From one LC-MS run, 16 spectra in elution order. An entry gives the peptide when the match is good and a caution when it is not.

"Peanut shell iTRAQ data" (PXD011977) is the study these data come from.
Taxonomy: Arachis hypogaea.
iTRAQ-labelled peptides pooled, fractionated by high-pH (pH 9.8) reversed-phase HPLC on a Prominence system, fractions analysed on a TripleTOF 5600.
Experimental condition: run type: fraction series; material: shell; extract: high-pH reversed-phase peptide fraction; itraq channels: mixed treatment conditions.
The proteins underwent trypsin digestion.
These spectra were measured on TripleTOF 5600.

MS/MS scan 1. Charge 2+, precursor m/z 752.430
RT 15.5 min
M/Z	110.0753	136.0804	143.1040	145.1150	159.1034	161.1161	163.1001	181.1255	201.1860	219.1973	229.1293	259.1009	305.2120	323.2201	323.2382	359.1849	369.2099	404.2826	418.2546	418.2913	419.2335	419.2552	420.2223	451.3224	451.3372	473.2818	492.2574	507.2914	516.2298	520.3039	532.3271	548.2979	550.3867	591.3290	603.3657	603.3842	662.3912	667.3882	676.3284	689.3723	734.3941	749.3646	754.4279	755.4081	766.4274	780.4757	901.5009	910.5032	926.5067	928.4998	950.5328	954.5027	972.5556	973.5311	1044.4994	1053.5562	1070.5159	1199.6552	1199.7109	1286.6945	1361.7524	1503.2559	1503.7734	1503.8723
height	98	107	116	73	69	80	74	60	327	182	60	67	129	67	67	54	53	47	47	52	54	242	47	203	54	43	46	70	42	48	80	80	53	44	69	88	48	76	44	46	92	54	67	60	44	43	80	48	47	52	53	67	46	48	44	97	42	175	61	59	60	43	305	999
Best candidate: (itraq8)-NIAMGYVK(itraq8) [90%]
PTMs: an iTRAQ 8-plex tag on the N-terminus and an iTRAQ 8-plex tag on K8
Formula: C54[13C]14H114N16[15N]2O17S
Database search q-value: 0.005
Order taken from the database: M4-Y6
Peaks accounted for: 451.3224: y1 +K(itraq8) | 550.3867: y2 +V | 901.5009: y5 +MGY | 972.5556: y6 +A | 419.2552: b1 +(itraq8)-N | 603.3842: b3 +IA | 954.5027: b6 +MGY | 1053.5562: b7 +V | 926.5067: a6 | 1503.8723: parent | 305.2120: whole tag

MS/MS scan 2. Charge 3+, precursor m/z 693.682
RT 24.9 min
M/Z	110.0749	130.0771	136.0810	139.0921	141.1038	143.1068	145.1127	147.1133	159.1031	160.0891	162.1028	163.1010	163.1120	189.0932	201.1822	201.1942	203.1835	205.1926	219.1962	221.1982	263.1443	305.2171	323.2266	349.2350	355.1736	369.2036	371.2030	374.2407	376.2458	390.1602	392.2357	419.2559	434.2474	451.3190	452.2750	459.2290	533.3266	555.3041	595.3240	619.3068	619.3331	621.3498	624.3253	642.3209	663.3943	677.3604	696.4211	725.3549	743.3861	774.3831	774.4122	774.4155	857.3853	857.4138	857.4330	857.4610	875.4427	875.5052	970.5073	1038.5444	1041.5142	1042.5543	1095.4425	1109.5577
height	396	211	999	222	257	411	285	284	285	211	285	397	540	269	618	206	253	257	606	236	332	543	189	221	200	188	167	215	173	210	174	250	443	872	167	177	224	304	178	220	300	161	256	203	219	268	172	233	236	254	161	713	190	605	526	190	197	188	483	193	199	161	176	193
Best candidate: (itraq8)-SYSTNLAYTPPEYLR [98%]
PTMs: an iTRAQ 8-plex tag on the N-terminus
Formula: C88[13C]7H143N22[15N]O29
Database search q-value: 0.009
Order taken from the database: S1-Y2, S3-T4, Y8-T9, P11-R15
Peaks accounted for: 677.3604: y5 | 774.4155: y6 +P | 1038.5444: y8 +YT | 1109.5577: y9 +A | 555.3041: b2 +(itraq8)-SY | 743.3861: b4 +ST | 857.4330: b5 +N | 970.5073: b6 +L | 434.2474: y3-NH3 | 857.4610: y7-H2O | 624.3253: b3-H2O

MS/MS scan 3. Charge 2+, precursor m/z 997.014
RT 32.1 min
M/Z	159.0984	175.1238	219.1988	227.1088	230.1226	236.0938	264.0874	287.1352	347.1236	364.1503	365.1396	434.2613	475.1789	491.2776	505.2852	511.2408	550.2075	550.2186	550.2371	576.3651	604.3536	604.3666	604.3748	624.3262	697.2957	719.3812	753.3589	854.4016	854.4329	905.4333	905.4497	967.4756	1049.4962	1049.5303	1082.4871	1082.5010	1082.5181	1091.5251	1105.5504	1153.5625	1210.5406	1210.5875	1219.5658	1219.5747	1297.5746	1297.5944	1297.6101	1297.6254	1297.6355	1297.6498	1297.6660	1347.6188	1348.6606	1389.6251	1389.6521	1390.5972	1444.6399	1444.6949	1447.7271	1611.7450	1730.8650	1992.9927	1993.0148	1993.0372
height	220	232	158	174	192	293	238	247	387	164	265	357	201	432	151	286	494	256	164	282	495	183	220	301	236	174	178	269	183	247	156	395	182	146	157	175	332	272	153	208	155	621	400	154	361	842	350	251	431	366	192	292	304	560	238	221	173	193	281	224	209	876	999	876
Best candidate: (itraq8)-EGIPQDAMWQMNLR [90%]
PTMs: an iTRAQ 8-plex tag on the N-terminus
Formula: C79[13C]7H137N24[15N]O25S2
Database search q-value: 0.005
Protein match: C3H1-type domain-containing protein (Ahy_B04g073686, A0A444ZRD5)
Organism: Arachis hypogaea
Order taken from the database: P4-D6, A7-L13
Peaks accounted for: 175.1238: y1 +R | 1049.4962: y8 | 1389.6521: y11 +PQD | 434.2613: b1 +(itraq8)-E | 491.2776: b2 +G | 604.3666: b3 +I | 576.3651: a3 | 1993.0148: parent

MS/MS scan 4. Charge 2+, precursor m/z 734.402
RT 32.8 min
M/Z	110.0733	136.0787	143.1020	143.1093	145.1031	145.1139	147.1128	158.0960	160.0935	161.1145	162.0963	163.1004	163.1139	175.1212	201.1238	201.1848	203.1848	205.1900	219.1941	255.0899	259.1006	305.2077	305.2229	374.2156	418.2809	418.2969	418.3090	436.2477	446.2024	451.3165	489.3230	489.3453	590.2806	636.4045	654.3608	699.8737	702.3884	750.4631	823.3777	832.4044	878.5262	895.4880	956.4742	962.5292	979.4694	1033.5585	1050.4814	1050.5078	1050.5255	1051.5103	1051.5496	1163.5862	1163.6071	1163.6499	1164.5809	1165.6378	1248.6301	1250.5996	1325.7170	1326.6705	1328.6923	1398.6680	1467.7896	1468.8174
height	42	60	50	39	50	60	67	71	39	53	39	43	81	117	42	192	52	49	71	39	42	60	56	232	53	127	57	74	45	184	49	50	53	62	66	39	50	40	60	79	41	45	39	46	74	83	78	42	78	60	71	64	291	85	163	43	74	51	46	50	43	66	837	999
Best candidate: (itraq8)-LAFLETDAAGR [90%]
PTMs: an iTRAQ 8-plex tag on the N-terminus
Formula: C58[13C]7H106N17[15N]O20
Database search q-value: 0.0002
Order taken from the database: L4-E5, T6-D7, A9-G10
Peaks accounted for: 175.1212: y1 +R | 374.2156: y4 +AAG | 590.2806: y6 +TD | 832.4044: y8 +LE | 979.4694: y9 +F | 1050.5255: y10 +A | 418.2969: b1 +(itraq8)-L | 636.4045: b3 +AF | 878.5262: b5 +LE | 1165.6378: b8 +TDA

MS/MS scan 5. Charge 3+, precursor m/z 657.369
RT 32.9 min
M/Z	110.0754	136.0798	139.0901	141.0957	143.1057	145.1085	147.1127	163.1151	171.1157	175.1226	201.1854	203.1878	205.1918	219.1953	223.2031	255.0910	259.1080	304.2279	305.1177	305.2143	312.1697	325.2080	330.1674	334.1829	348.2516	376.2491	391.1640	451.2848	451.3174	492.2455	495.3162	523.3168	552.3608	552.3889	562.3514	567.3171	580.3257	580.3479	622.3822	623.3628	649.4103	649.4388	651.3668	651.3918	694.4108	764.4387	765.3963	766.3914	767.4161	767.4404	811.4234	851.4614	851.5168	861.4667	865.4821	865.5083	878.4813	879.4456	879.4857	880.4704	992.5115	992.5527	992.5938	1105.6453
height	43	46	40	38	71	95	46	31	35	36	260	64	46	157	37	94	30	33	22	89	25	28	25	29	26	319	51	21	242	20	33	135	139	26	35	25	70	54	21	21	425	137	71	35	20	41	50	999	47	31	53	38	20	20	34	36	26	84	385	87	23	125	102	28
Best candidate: (itraq8)-AFGADLILTDPTK(itraq8) [99%]
PTMs: an iTRAQ 8-plex tag on the N-terminus and an iTRAQ 8-plex tag on K13
Formula: C76[13C]14H148N20[15N]2O26
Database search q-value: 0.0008
Order taken from the database: none
Peaks accounted for: 451.3174: y1 +K(itraq8) | 552.3608: y2 +T | 649.4103: y3 +P | 325.2080: y3^2+ | 764.4387: y4 +D | 865.4821: y5 +T | 376.2491: b1 +(itraq8)-A | 523.3168: b2 +F | 580.3479: b3 +G | 651.3668: b4 +A | 766.3914: b5 +D | 879.4857: b6 +L | 992.5527: b7 +I | 1105.6453: b8 +L | 861.4667: b6-H2O | 348.2516: a1 | 495.3162: a2 | 651.3918: parent-H2O^3+

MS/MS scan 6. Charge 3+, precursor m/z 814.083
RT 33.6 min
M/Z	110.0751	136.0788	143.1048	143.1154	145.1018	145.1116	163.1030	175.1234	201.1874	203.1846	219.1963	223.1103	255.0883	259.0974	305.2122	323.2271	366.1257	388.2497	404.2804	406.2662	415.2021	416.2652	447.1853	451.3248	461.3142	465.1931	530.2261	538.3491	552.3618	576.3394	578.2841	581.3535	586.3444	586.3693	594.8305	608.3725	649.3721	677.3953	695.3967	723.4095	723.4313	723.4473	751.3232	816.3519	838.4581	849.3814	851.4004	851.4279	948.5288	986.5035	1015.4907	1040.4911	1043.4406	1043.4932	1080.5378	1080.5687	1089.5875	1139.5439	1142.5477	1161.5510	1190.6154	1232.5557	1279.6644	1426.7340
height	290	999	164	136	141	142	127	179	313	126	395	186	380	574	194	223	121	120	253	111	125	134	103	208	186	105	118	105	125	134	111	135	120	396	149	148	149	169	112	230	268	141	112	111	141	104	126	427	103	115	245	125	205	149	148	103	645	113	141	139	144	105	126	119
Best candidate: (itraq8)-TSGVSDYFAQDELHGLALGR [90%]
PTMs: an iTRAQ 8-plex tag on the N-terminus
Formula: C100[13C]7H166N29[15N]O35
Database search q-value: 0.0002
Protein match: methylcrotonoyl-CoA carboxylase (Ahy_B10g103347, A0A444X3D6)
Organism: Arachis hypogaea
Order taken from the database: S2-V4, S5-D6, A9-Q10, D11-L13, G15-L16, A17-R20
Peaks accounted for: 416.2652: y4 | 586.3693: y6 +GL | 723.4313: y7 +H | 1080.5687: y10 +DEL | 1279.6644: y12 +AQ | 1426.7340: y13 +F | 406.2662: b1 +(itraq8)-T | 649.3721: b4 +SGV | 851.4279: b6 +SD | 1161.5510: b8 +YF | 948.5288: y9-NH3 | 1190.6154: y11-H2O | 305.2122: whole tag

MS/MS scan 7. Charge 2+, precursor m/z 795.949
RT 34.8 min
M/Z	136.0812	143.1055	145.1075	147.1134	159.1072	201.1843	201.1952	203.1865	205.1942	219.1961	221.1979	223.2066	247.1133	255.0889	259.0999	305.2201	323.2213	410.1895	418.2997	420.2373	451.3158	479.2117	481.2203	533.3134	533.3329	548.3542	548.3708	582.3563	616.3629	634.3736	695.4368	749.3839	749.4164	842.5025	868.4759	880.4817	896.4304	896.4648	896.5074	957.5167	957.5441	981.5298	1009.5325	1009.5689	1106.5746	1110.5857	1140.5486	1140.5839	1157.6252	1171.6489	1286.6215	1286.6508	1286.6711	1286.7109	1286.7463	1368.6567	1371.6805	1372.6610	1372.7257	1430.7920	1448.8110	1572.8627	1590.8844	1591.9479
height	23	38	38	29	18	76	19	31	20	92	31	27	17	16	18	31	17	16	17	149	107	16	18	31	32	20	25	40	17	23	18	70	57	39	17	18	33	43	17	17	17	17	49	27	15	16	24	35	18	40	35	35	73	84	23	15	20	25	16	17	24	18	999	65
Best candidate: (itraq8)-DLTDFLMK(itraq8) [99%]
PTMs: an iTRAQ 8-plex tag on the N-terminus and an iTRAQ 8-plex tag on K8
Formula: C58[13C]14H119N15[15N]2O20S
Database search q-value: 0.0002
Order taken from the database: none
Peaks accounted for: 451.3158: y1 +K(itraq8) | 582.3563: y2 +M | 695.4368: y3 +L | 842.5025: y4 +F | 957.5441: y5 +D | 1171.6489: y7 +LT | 420.2373: b1 +(itraq8)-D | 533.3329: b2 +L | 634.3736: b3 +T | 749.3839: b4 +D | 896.4648: b5 +F | 1009.5689: b6 +L | 1140.5839: b7 +M | 616.3629: b3-H2O | 1590.8844: parent

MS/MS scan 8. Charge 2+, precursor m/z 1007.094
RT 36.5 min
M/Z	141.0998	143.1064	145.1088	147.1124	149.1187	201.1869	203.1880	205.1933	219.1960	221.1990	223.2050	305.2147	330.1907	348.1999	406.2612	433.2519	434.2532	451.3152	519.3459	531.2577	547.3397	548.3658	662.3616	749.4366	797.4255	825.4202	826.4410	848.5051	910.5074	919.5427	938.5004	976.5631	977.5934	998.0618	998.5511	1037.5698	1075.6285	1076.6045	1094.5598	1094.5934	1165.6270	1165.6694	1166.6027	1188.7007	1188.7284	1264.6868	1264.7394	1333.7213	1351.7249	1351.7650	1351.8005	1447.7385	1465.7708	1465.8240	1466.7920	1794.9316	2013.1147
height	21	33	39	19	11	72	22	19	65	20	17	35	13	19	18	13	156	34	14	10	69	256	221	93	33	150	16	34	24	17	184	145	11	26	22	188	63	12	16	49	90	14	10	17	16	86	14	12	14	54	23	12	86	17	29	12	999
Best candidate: (itraq8)-ELDYLVGAVSNPK(itraq8) [99%]
PTMs: an iTRAQ 8-plex tag on the N-terminus and an iTRAQ 8-plex tag on K13
Formula: C77[13C]14H149N21[15N]2O27
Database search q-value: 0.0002
Order taken from the database: none
Peaks accounted for: 451.3152: y1 +K(itraq8) | 548.3658: y2 +P | 749.4366: y4 +SN | 848.5051: y5 +V | 919.5427: y6 +A | 976.5631: y7 +G | 1075.6285: y8 +V | 1188.7284: y9 +L | 1351.7650: y10 +Y | 1466.7920: y11 +D | 434.2532: b1 +(itraq8)-E | 547.3397: b2 +L | 662.3616: b3 +D | 825.4202: b4 +Y | 938.5004: b5 +L | 1037.5698: b6 +V | 1094.5934: b7 +G | 1165.6270: b8 +A | 1264.6868: b9 +V | 1351.7249: b10 +S | 1465.7708: b11 +N | 1333.7213: b10-H2O | 406.2612: a1 | 519.3459: a2 | 797.4255: a4 | 910.5074: a5 | 998.0618: parent-H2O^2+ | 998.5511: parent-NH3^2+ | 2013.1147: parent

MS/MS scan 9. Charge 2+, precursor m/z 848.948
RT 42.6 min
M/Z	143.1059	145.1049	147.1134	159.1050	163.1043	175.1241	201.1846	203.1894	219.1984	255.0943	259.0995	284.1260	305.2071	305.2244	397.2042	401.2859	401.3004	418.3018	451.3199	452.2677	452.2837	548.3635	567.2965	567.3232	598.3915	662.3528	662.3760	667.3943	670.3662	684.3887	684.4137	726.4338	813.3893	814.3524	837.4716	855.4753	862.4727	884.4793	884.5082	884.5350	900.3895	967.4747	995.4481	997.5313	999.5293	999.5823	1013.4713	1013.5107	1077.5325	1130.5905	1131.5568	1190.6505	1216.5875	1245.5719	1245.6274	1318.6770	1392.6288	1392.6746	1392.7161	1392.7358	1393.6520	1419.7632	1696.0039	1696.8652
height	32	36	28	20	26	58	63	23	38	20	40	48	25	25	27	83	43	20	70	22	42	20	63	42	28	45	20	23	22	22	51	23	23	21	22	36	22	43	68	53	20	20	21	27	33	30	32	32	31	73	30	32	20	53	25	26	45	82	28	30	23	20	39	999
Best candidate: (itraq8)-FDMDSLPADLIR [90%]
PTMs: an iTRAQ 8-plex tag on the N-terminus
Formula: C68[13C]7H121N18[15N]O23S
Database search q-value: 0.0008
Protein match: Lipoxygenase (Ahy_A09g045390, A0A445BMA0)
Organism: Arachis hypogaea
Order taken from the database: P7-D9, L10-R12
Peaks accounted for: 401.2859: y3 +LIR | 684.4137: y6 +PAD | 884.5082: y8 +SL | 999.5293: y9 +D | 1130.5905: y10 +M | 1245.6274: y11 +D | 452.2837: b1 +(itraq8)-F | 813.3893: b4 +DMD | 900.3895: b5 +S | 1013.5107: b6 +L | 670.3662: a3

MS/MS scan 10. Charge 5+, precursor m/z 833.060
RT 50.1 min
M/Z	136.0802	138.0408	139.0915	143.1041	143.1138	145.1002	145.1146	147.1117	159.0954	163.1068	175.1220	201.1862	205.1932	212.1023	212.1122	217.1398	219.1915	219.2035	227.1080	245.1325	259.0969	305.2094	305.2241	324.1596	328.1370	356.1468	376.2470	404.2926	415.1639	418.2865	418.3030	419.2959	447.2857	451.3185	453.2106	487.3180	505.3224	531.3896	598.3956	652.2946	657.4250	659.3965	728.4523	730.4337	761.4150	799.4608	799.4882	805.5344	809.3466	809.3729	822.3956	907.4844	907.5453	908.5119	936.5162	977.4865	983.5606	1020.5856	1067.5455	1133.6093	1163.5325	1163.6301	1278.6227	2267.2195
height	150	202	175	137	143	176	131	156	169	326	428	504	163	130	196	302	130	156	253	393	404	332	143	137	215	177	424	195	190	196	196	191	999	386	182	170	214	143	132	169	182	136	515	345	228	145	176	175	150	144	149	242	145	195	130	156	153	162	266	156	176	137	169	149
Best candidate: (itraq8)-AAPIAAPEK(itraq8)PPEEELNPFLIFPNPEENFK(itraq8) [90%]
PTMs: an iTRAQ 8-plex tag on the N-terminus, an iTRAQ 8-plex tag on K9 and an iTRAQ 8-plex tag on K29
Formula: C173[13C]21H298N43[15N]3O54
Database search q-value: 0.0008
Order taken from the database: P3-I4, P7-N16, P17-N27
Peaks accounted for: 451.3185: y1 +K(itraq8) | 598.3956: y2 +F | 376.2470: b1 +(itraq8)-A | 447.2857: b2 +A | 657.4250: b4 +PI | 728.4523: b5 +A | 799.4882: b6 +A | 1133.6093: b16^2+ | 419.2959: a2 | 659.3965: internal PEK(itraq8) | 730.4337: internal APEK(itraq8) | 305.2094: whole tag

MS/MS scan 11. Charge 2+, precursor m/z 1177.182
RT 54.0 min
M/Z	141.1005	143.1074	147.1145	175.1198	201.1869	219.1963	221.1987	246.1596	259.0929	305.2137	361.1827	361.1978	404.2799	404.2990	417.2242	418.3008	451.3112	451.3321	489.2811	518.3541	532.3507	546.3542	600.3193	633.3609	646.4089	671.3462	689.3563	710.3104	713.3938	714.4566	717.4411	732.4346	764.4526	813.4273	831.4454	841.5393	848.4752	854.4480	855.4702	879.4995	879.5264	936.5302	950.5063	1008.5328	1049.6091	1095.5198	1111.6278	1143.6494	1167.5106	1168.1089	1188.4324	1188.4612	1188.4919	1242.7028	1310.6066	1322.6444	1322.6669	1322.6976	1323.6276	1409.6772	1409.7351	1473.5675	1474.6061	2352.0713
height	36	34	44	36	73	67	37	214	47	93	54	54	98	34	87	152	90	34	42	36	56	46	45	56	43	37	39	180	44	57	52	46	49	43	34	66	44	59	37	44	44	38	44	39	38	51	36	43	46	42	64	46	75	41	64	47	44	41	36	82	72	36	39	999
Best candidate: (itraq8)-VIEAGANALVAGSAVFGAK(itraq8) [90%]
PTMs: an iTRAQ 8-plex tag on the N-terminus and an iTRAQ 8-plex tag on K19
Formula: C92[13C]14H177N27[15N]2O30
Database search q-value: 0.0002
Order taken from the database: I2-E3, G5-L9, A11-A18
Peaks accounted for: 451.3112: y1 +K(itraq8) | 1111.6278: y9 | 404.2799: b1 +(itraq8)-V | 646.4089: b3 +IE | 717.4411: b4 +A | 1143.6494: b9 | 1242.7028: b10 +V | 879.5264: y6-NH3

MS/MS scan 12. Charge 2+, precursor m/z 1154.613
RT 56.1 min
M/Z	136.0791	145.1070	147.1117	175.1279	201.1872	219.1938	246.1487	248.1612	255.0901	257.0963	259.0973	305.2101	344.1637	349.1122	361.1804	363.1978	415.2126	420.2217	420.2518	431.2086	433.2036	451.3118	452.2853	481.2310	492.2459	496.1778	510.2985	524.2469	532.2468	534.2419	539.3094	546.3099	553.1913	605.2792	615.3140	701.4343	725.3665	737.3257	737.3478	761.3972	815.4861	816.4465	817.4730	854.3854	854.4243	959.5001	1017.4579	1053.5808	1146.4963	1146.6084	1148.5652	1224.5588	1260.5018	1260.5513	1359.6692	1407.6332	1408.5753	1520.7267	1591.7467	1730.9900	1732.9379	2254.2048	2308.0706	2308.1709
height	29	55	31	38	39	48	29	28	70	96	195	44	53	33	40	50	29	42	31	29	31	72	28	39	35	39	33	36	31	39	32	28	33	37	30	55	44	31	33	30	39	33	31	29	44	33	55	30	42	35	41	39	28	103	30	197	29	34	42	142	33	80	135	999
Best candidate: (itraq8)-DMADESSIAVAVNNLVSLR [60%]
Peaks accounted for: 701.4343: y6 | 815.4861: y7 +N | 737.3478: b4 | 1224.5588: b9 | 305.2101: whole tag

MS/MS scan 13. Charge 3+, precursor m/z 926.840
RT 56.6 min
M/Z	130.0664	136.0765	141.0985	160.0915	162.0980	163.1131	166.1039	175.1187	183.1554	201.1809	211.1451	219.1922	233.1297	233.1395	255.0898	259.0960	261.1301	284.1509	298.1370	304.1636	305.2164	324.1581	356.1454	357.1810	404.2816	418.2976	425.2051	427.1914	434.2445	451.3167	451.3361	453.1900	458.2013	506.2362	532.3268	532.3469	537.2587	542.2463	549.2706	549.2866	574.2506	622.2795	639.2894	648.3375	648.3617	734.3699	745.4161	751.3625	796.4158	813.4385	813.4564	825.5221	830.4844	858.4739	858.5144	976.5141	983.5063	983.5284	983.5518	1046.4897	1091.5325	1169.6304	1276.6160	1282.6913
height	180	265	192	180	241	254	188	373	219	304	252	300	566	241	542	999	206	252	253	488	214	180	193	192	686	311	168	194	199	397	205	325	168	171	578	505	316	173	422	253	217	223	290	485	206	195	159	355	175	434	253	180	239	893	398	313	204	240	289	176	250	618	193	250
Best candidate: (itraq8)-EDVPLPPEEVSIWGIPLLADER [90%]
PTMs: an iTRAQ 8-plex tag on the N-terminus
Formula: C120[13C]7H200N29[15N]O39
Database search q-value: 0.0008
Protein match: Patellin-3 (Ahy_A03g012295, A0A445DT01)
Organism: Arachis hypogaea
Order taken from the database: E1-D2, P6-S11, G14-I15, P16-D20
Peaks accounted for: 175.1187: y1 +R | 304.1636: y2 +E | 813.4385: y7 | 983.5518: y9 +GI | 1169.6304: y10 +W | 1282.6913: y11 +I | 549.2866: b2 +(itraq8)-ED | 648.3617: b3 +V | 745.4161: b4 +P | 858.4739: b5 +L | 796.4158: y7-NH3 | 324.1581: internal PPE | 356.1454: internal PEE | 542.2463: internal PEEVS

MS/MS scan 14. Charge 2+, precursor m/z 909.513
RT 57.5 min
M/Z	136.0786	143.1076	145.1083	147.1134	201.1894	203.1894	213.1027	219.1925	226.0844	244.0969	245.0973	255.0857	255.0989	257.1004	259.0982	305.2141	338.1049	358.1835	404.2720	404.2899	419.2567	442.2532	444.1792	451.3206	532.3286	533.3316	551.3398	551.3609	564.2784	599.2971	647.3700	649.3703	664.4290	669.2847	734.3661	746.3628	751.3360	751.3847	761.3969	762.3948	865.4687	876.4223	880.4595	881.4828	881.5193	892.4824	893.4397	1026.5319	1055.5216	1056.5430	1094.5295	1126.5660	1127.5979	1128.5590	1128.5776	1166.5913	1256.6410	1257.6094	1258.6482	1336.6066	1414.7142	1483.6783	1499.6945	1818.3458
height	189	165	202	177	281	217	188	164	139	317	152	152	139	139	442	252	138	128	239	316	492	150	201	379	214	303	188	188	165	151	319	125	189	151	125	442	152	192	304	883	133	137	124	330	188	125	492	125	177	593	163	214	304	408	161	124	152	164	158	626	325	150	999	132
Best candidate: (itraq8)-VFIMDYFFK(itraq8) [55%]
Peaks accounted for: 451.3206: y1 +K(itraq8) | 1414.7142: y8 | 551.3398: b2 +(itraq8)-VF | 664.4290: b3 +I | 533.3316: b2-H2O | 892.4824: b5-H2O | 136.0786: Imm-Y | 305.2141: whole tag

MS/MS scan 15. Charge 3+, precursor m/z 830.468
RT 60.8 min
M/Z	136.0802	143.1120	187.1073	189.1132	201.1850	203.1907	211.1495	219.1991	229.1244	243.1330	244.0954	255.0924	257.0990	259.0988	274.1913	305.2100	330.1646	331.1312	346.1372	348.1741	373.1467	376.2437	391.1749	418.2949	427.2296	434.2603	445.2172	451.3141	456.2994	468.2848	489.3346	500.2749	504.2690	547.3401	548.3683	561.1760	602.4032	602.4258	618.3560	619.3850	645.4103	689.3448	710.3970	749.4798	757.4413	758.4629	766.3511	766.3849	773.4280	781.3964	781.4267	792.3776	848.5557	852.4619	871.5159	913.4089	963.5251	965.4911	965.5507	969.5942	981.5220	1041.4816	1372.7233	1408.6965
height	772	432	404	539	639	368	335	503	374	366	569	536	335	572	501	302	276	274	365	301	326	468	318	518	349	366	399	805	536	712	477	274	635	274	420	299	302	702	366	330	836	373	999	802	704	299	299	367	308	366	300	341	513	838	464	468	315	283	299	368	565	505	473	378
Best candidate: (itraq8)-ALLFVDNSGADIVLGMLPLAR [90%]
PTMs: an iTRAQ 8-plex tag on the N-terminus
Formula: C106[13C]7H189N28[15N]O31S
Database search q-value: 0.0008
Order taken from the database: D6-I12, V13-L14, G15-L17, P18-R21
Peaks accounted for: 456.2994: y4 | 757.4413: y7 +GML | 969.5942: y9 +VL | 376.2437: b1 +(itraq8)-A | 489.3346: b2 +L | 602.4258: b3 +L | 749.4798: b4 +F | 848.5557: b5 +V

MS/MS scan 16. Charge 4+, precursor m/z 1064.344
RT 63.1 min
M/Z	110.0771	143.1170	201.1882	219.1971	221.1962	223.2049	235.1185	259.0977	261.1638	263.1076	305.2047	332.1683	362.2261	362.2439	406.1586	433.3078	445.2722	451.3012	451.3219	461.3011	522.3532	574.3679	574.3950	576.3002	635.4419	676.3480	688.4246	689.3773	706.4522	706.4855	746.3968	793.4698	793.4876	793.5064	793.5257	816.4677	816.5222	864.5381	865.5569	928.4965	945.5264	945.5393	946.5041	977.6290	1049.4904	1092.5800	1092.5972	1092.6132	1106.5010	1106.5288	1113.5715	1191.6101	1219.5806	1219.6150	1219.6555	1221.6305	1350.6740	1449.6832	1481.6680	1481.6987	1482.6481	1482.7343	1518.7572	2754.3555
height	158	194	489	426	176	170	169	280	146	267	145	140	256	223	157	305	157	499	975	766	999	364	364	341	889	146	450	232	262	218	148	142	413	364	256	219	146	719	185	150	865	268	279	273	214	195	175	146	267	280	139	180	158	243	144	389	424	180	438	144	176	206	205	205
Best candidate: (itraq8)-GVINQEFEEVSIPPHLMIGSSEGLFDFIASALAK(itraq8) [90%]
PTMs: an iTRAQ 8-plex tag on the N-terminus and an iTRAQ 8-plex tag on K34
Formula: C180[13C]14H305N45[15N]2O57S
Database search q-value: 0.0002
Order taken from the database: G1-V2, Q5-E6, V10-F27
Peaks accounted for: 451.3219: y1 +K(itraq8) | 522.3532: y2 +A | 635.4419: y3 +L | 706.4855: y4 +A | 793.5064: y5 +S | 864.5381: y6 +A | 977.6290: y7 +I | 461.3011: b2 +(itraq8)-GV | 574.3950: b3 +I | 688.4246: b4 +N | 945.5264: b6 +QE | 1092.5972: b7 +F | 1221.6305: b8 +E | 1350.6740: b9 +E | 928.4965: b6-NH3 | 1518.7572: b11-H2O | 433.3078: a2 | 235.1185: internal PH | 332.1683: internal PPH | 406.1586: internal EFE | 689.3773: internal PPHLMI